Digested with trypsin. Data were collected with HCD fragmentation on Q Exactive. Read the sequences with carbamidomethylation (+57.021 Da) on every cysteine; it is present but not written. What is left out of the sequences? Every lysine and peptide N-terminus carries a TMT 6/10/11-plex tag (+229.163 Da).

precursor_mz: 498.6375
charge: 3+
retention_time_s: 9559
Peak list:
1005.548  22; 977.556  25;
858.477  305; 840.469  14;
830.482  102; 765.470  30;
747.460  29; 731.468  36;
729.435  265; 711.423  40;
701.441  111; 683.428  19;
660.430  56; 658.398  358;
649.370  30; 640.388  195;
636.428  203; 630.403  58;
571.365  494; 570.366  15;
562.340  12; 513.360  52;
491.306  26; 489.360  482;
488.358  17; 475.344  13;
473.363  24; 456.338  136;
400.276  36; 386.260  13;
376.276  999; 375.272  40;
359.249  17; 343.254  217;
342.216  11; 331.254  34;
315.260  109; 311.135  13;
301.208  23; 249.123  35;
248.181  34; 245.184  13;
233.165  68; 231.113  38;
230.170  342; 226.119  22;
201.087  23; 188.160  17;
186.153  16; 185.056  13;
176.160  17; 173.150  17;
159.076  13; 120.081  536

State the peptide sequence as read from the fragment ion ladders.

From precursor m/z 498.6375 and charge 3+, the neutral mass comes to 1492.891 Da.

y series, read from the C-terminus, beginning at water plus a proton (19.018):
y1 376.276: +357.258 = K(+229.16)
y2 489.360: +113.084 = L/I
y3 636.428: +147.068 = F
y4 765.470: +129.042 = E
Last y -> MH+ (whole peptide): 728.43 = a gap, not read here

b series (read from the N-terminus; start 1.007, a proton):
b1 343.254: +342.247 = L/I with the terminal +229.16
b2 456.338: +113.084 = L/I
b3 571.365: +115.027 = D
b4 658.398: +87.033 = S
b5 729.435: +71.037 = A
b6 858.477: +129.042 = E
b7 1005.548: +147.071 = F
The last b ion falls 470.34 short of MH+ minus water, which corresponds to tentatively K(+229.16) + L/I, order unknown

The assignment is ILDSAEFIK, and calculation gives its mass as 1492.891 Da. Caveat: nothing in these steps tells L from I.

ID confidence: 99%
Peak assignments:
y1 376.276
y2 489.360
y2^2 245.184
y3 636.428
y4 765.470
b1 343.254
b2 456.338
b3 571.365
b4 658.398
b5 729.435
b6 858.477
b7 1005.548
y1-NH3 359.249
y4-H2O 747.460
b4-H2O 640.388
b5-H2O 711.423
b6-H2O 840.469
a1 315.260
a4 630.403
a5 701.441
a6 830.482
a7 977.556
internal SA 159.076
internal AE 201.087
immonium F 120.081
intact tag 230.170